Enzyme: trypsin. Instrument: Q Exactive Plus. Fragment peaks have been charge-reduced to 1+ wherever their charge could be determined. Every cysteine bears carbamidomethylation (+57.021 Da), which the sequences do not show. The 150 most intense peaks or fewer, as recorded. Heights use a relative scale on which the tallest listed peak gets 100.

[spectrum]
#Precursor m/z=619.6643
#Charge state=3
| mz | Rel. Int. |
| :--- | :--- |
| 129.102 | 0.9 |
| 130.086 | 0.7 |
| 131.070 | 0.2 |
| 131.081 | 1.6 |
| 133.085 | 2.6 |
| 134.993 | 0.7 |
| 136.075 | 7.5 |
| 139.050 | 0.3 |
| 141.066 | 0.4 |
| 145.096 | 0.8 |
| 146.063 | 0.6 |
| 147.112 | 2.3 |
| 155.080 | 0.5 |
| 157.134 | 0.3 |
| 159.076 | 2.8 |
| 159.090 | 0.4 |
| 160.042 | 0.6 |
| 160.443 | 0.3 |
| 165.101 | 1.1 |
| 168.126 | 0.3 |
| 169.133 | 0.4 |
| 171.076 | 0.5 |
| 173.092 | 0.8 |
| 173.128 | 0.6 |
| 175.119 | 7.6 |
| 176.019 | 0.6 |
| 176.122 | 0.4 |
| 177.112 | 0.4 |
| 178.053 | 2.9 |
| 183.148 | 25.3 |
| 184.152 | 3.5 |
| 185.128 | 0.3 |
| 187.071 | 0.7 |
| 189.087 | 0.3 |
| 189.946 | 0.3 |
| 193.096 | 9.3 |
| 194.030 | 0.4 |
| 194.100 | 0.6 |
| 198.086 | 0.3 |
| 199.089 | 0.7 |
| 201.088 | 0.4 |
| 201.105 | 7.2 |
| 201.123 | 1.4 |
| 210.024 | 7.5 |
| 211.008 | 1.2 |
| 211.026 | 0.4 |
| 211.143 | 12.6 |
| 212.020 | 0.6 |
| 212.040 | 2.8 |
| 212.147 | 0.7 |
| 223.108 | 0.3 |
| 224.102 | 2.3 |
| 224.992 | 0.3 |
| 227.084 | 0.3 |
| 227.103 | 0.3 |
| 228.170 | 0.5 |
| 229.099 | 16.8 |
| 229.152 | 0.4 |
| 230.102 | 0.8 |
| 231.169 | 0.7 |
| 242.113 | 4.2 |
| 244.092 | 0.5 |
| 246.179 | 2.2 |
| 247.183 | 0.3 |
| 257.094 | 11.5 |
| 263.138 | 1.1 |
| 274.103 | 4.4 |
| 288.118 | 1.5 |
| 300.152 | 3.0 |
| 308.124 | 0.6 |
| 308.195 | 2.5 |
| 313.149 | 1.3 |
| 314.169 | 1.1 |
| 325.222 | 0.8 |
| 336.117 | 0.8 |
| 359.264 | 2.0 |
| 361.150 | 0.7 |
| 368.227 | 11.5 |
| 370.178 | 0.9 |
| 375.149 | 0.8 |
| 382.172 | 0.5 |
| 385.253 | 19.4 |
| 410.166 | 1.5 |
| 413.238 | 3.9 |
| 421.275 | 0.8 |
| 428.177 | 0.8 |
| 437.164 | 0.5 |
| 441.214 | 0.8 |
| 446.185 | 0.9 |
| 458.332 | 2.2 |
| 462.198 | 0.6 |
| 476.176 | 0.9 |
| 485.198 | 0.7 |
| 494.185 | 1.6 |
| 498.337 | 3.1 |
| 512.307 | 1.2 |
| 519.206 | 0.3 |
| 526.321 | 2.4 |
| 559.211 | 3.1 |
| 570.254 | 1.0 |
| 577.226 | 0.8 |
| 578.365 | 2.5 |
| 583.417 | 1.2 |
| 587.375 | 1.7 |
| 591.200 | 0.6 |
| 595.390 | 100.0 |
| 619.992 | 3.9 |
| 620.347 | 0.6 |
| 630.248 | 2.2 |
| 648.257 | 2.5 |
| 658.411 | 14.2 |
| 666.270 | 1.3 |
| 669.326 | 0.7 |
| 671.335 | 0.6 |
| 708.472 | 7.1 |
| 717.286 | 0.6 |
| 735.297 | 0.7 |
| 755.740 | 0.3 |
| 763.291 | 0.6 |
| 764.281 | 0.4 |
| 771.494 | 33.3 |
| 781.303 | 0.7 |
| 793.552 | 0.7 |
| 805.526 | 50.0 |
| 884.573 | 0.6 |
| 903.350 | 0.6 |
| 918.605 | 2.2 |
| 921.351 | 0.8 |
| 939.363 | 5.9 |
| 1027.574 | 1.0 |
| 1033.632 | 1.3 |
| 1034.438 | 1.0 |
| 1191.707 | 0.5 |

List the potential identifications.
ASTADGYSADLPLPLPIR
ID confidence: very strong, 99%

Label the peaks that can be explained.
131.081 [a2], 136.075 [imm Y], 141.066 [b2-18], 145.096 [internal TA-28], 155.080 [internal TA-18], 159.076 [b2], 171.076 [internal ST-18], 173.092 [internal TA], 175.119 [y1], 176.122 [y1 13C], 183.148 [internal LP-28], 184.152 [internal LP-28 13C], 187.071 [internal AD], 189.087 [internal ST], 211.143 [internal LP], 212.147 [internal LP 13C], 242.113 [b3-18], 244.092 [internal ADG], 274.103 [internal SAD], 288.118 [internal TAD], 300.152 [internal ADL], 308.124 [internal GYS], 308.195 [internal PLP], 313.149 [b4-18], 336.117 [internal DGY], 368.227 [y3-17], 375.149 [internal STAD], 385.253 [y3], 421.275 [internal LPLP], 428.177 [b5-18], 437.164 [internal YSAD], 446.185 [b5], 485.198 [b6-18], 498.337 [y4], 578.365 [y5-17], 595.390 [y5], 648.257 [b7-18], 666.270 [b7], 708.472 [y6], 735.297 [b8-18], 805.526 [y7], 918.605 [y8], 921.351 [b10-18], 939.363 [b10], 1033.632 [y9], 1034.438 [b11-18], 1191.707 [y11]

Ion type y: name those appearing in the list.
y1, y3, y4, y5, y6, y7, y8, y9 and y11.

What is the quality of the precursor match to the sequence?
+1.7 ppm, based on a calculated m/z of 619.6633.